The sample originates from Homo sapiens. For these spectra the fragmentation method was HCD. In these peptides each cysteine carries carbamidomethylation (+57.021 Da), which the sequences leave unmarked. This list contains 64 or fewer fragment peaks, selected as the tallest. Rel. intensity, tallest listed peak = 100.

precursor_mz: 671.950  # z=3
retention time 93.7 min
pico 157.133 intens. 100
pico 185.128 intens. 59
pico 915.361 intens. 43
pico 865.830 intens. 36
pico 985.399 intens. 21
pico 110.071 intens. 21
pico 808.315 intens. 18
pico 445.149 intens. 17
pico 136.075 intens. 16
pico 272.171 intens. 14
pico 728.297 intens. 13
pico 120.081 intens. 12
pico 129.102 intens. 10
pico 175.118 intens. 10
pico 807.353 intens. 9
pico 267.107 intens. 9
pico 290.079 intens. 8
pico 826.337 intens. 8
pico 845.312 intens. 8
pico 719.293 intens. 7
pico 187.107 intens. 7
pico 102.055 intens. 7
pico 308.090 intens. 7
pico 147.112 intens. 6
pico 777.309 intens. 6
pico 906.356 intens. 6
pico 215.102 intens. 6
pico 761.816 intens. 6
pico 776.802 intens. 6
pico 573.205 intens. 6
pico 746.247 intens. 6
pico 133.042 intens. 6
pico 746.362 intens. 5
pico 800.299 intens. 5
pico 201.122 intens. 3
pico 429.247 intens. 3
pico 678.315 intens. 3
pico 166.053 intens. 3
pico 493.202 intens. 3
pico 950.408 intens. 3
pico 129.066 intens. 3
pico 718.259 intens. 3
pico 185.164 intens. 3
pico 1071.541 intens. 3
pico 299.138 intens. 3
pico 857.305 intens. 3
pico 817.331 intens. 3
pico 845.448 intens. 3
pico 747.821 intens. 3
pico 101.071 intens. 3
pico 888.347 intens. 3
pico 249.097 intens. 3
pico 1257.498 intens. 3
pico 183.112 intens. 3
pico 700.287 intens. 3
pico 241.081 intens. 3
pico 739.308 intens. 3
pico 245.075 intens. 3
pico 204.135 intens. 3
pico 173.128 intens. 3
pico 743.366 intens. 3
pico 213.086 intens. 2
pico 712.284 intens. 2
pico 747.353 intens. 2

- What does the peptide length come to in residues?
  It contains 17 residues.

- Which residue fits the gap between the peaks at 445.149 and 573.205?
  Gap: 128.056 | Match: glutamine (Q) | Residue mass: 128.059

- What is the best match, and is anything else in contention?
  1. AIVDCGFEHPSEVQHEC 99%

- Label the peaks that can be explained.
    308.090 y2
  445.149 y3
  573.205 y4
  888.347 y7
  985.399 y8
  493.202 y8^2
  728.297 y12^2
  808.315 y13^2
  865.830 y14^2
  915.361 y15^2
  185.128 b2
  290.079 y2-H2O
  719.293 y12-H2O^2
  857.305 y14-NH3^2
  906.356 y15-H2O^2
  157.133 a2
  187.107 int VD-CO
  215.102 int VD
  249.097 int EH-H2O
  267.107 int EH
  678.315 int PSEVQH
  101.071 imm Q
  102.055 imm E
  110.071 imm H
  120.081 imm F
  133.042 imm C(cam)

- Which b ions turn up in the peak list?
  b2.

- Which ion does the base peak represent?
  The peak at m/z 157.133 comes from a2, that is, the first 2 residues (AI), charge 1+, minus CO.

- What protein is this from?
  ATP-dependent RNA helicase DDX39A (DDX39A, O00148), residues 58 to 74; number of other genes with the same peptide: 1.

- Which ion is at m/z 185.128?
  Peak at m/z 185.128, assigned b2: the first 2 residues (AI), charge 1+.